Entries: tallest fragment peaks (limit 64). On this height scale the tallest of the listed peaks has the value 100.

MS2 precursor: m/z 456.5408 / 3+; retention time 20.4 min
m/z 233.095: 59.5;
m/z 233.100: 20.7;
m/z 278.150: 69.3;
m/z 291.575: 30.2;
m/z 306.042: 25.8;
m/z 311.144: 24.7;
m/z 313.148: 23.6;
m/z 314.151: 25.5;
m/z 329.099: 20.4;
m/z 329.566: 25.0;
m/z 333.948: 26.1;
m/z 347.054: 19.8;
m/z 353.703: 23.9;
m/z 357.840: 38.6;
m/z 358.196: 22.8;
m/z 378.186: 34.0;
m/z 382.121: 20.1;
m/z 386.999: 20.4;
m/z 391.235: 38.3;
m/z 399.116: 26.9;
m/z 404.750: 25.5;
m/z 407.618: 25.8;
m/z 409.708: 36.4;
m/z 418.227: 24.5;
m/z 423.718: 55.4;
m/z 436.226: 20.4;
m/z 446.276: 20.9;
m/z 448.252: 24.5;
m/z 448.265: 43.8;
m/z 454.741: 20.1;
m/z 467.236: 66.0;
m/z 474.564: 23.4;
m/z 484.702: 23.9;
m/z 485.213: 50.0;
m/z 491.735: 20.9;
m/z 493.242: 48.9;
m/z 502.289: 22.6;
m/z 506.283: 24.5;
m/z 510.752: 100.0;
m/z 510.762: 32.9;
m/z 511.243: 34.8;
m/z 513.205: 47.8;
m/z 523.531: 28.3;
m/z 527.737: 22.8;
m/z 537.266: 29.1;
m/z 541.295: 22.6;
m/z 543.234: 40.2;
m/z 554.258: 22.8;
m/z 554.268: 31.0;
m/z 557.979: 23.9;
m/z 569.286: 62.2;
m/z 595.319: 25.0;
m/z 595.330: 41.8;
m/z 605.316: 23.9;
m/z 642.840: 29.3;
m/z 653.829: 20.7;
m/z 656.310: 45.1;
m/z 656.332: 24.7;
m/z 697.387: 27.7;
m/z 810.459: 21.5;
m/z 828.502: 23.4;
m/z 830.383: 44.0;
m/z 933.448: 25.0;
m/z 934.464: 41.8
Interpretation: EMSSSGGHFGLKM - 0.99
Elemental formula: C57H90N16O19S2 | Precursor mass error: -0.3 ppm | Matched intensity: 25% | Backbone bonds with an ion: 8 of 12 | Protein: Seminal vesicle secretory protein 5 (Svs5, P30933) | Location: 88-100 | Residues whose order the peaks leave open: E1-M2, G6-H8, K12-M13
Identified fragments: y2 278.150; y3 391.235; y4 448.265; y5 595.330; y8++ 423.718; y9++ 467.236; y10++ 510.752; y11++ 554.268; a2 233.095; int. FGLK 446.276

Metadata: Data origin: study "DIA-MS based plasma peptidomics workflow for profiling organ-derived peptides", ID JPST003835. The analysed material came from Mus musculus. Sample conditions: material: muscle; extract: endogenous peptide extract. Keep in mind that nobody digested this sample with a protease before measuring it. Instrument used: timsTOF HT.